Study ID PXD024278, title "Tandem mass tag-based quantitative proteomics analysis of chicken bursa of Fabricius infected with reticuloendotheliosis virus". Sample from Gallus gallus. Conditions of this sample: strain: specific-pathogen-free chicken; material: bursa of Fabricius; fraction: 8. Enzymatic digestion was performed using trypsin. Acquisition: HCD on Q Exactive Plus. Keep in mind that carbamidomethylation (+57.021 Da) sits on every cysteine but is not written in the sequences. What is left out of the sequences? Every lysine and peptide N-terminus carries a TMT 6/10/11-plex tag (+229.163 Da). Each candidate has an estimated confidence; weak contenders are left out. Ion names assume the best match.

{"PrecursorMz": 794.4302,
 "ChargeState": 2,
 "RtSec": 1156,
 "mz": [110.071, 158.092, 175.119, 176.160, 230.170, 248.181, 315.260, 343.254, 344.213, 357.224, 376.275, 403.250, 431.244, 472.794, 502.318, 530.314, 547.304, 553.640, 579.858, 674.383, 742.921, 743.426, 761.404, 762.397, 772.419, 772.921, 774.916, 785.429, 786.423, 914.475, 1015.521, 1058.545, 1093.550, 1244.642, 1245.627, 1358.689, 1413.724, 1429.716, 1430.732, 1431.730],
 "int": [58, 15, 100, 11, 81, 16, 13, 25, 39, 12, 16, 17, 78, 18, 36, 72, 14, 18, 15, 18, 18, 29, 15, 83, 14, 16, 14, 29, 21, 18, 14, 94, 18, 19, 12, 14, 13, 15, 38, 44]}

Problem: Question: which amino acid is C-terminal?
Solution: R (arginine).

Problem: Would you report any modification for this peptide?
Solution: No, none to report.

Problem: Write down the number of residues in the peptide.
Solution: Number of residues: 13.

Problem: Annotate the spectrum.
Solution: 158.092 = y1-NH3 | 175.119 = y1 | 230.170 = tag ion | 344.213 = b1 | 403.250 = a2 | 431.244 = b2 | 502.318 = a3 | 530.314 = b3 | 674.383 = y6 | 785.429 = b6 | 914.475 = b7 | 1015.521 = b8 | 1058.545 = y10 | 1244.642 = y12 | 1413.724 = b12

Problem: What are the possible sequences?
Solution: NSVPTGETLGLDR
Confidence: 0.99
Other possibilities: none

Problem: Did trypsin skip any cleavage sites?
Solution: No site was missed.

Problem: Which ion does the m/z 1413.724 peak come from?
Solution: The annotation at m/z 1413.724 is b12, which stands for the first 12 residues (NSVPTGETLGLD), charge 1+.

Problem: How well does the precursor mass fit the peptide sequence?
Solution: Referenced to the computed m/z of 794.4306, the error is -0.5 ppm.